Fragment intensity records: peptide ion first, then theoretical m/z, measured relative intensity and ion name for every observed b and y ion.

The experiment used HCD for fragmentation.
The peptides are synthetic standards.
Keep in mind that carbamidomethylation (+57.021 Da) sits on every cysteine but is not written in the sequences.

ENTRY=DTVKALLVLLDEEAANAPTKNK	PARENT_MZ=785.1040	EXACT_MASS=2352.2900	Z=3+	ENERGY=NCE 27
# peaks
{840.519, 1000} <b_8>
{587.351, 760} <y_5>
{955.533, 610} <y_18 2+>
{953.603, 550} <b_9>
{772.431, 540} <y_7>
{843.468, 520} <y_8>
{741.451, 470} <b_7>
{914.505, 410} <y_9>
{920.015, 360} <y_17 2+>
{1019.581, 360} <y_19 2+>
{658.388, 350} <y_6>
{261.156, 340} <y_2>
{757.396, 320} <y_14 2+>
{863.473, 320} <y_16 2+>
{477.305, 300} <b_9 2+>
{628.366, 300} <b_6>
{806.931, 300} <y_15 2+>
{515.282, 280} <b_5>
{700.854, 280} <y_13 2+>
{1287.618, 280} <y_12>
{586.799, 250} <y_11 2+>
{457.756, 230} <y_9 2+>
{644.312, 230} <y_12 2+>
{1043.548, 220} <y_10>
{217.082, 210} <b_2>
{883.980, 210} <b_17 2+>
{533.847, 190} <b_10 2+>
{720.403, 180} <b_13 2+>
{1066.687, 180} <b_10>
{147.113, 150} <y_1>
{420.763, 140} <b_8 2+>
{522.278, 140} <y_10 2+>
{655.882, 130} <b_12 2+>
{755.922, 130} <b_14 2+>
{1172.591, 130} <y_11>
{422.238, 120} <y_8 2+>
{591.361, 110} <b_11 2+>
{1181.714, 110} <b_11>
{389.251, 100} <y_3>
{444.245, 100} <b_4>
{791.440, 100} <b_15 2+>
{1400.702, 100} <y_13>
{316.150, 70} <b_3>
{386.719, 70} <y_7 2+>
{1069.115, 50} <y_20 2+>
{1104.099, 40} <b_21 2+>
{1310.757, 40} <b_12>
{1439.799, 40} <b_13>
{1513.786, 40} <y_14>
{371.229, 30} <b_7 2+>
{490.298, 30} <y_4>
{294.179, 20} <y_5 2+>
{329.698, 20} <y_6 2+>
{1510.836, 20} <b_14>
{1766.953, 20} <b_17>
{848.462, 10} <b_16 2+>
{1047.078, 10} <b_20 2+>
END

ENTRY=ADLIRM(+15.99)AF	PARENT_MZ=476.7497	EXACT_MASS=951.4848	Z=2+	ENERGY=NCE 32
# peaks
{653.344, 1000} <y_5>
{540.260, 798} <y_4>
{766.428, 626} <y_6>
{166.086, 606} <y_1>
{187.071, 475} <b_2>
{716.376, 313} <b_6>
{881.455, 303} <y_7>
{300.155, 283} <b_3>
{787.413, 192} <b_7>
{569.341, 182} <b_5>
{237.123, 101} <y_2>
{383.718, 81} <y_6 2+>
{358.692, 71} <b_6 2+>
END

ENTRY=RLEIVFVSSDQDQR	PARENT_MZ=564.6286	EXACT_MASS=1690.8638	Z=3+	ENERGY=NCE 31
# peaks
{758.456, 1000} <b_6>
{611.388, 840} <b_5>
{835.354, 840} <y_7>
{303.178, 310} <y_2>
{748.322, 300} <y_6>
{512.319, 250} <b_4>
{546.263, 210} <y_4>
{661.290, 210} <y_5>
{857.524, 180} <b_7>
{934.422, 160} <y_8>
{399.235, 100} <b_3>
{175.119, 60} <y_1>
{418.204, 60} <y_3>
{1081.491, 50} <y_9>
{944.556, 30} <b_8>
{379.732, 20} <b_6 2+>
{374.665, 10} <y_6 2+>
{472.782, 10} <b_8 2+>
END

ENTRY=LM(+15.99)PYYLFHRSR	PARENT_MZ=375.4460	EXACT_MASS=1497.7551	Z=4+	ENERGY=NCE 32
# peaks
{351.693, 1000} <y_5 2+>
{408.235, 800} <y_6 2+>
{489.767, 610} <y_7 2+>
{261.127, 550} <b_2>
{571.299, 440} <y_8 2+>
{278.159, 300} <y_4 2+>
{175.119, 270} <y_1>
{521.243, 120} <b_4>
{262.151, 110} <y_2>
{555.311, 60} <y_4>
{418.252, 50} <y_3>
{619.825, 50} <y_9 2+>
{358.180, 30} <b_3>
{381.202, 30} <y_8 3+>
{413.552, 30} <y_9 3+>
{702.379, 30} <y_5>
{684.306, 20} <b_5>
{815.464, 20} <y_6>
{209.630, 10} <y_3 2+>
END